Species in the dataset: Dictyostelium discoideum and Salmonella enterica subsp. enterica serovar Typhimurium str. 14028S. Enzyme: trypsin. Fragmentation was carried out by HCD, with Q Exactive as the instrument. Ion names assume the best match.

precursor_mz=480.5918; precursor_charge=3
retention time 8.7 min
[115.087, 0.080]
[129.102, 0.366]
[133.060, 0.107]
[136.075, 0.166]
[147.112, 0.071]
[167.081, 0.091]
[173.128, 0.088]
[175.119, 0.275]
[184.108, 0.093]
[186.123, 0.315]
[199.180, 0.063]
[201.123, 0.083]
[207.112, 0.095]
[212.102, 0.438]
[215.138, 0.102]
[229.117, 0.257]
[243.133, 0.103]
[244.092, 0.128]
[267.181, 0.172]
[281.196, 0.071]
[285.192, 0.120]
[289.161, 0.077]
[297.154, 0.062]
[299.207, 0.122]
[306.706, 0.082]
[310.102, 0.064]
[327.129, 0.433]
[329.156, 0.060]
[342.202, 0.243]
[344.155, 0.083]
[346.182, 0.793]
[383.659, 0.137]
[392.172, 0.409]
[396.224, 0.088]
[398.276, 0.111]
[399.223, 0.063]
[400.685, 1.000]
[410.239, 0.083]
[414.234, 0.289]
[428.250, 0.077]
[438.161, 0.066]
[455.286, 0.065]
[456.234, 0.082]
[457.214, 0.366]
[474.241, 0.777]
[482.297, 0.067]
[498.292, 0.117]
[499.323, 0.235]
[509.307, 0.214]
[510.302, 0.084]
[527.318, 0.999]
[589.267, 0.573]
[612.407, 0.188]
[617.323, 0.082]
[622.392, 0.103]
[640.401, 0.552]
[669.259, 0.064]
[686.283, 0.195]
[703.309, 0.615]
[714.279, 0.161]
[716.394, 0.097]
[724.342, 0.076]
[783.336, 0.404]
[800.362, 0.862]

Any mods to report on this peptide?
No reportable modification.

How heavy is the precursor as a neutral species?
1438.754 Da. Working: subtract the proton mass 1.00728 from the m/z, then multiply by 3.

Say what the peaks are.
175.12 (y1); 289.16 (y2); 346.18 (y3); 474.24 (y4); 589.27 (y5); 703.31 (y6); 800.36 (y7); 400.69 (y7++); 186.12 (b2); 285.19 (b3); 414.23 (b4); 527.32 (b5); 640.40 (b6); 329.16 (y3-NH3); 456.23 (y4-H2O); 457.21 (y4-NH3); 686.28 (y6-NH3); 783.34 (y7-NH3); 392.17 (y7-NH3++); 267.18 (b3-H2O); 396.22 (b4-H2O); 509.31 (b5-H2O); 622.39 (b6-H2O); 499.32 (a5); 612.41 (a6); 184.11 (int. PN-CO); 201.12 (int. VE-CO); 212.10 (int. PN); 215.14 (int. EI-CO); 229.12 (int. VE); 243.13 (int. EI); 244.09 (int. DQ); 327.13 (int. PND); 342.20 (int. VEI); 455.29 (int. VEII)

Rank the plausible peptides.
GKVEIIPNDQGNR
Est. probability: 99%

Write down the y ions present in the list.
y1, y2, y3, y4, y5, y6 and y7.

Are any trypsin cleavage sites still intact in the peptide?
missed=1; after K2.

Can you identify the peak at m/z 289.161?
The peak at m/z 289.161 is the ion y2, which here means the last 2 residues (NR), charge 1+.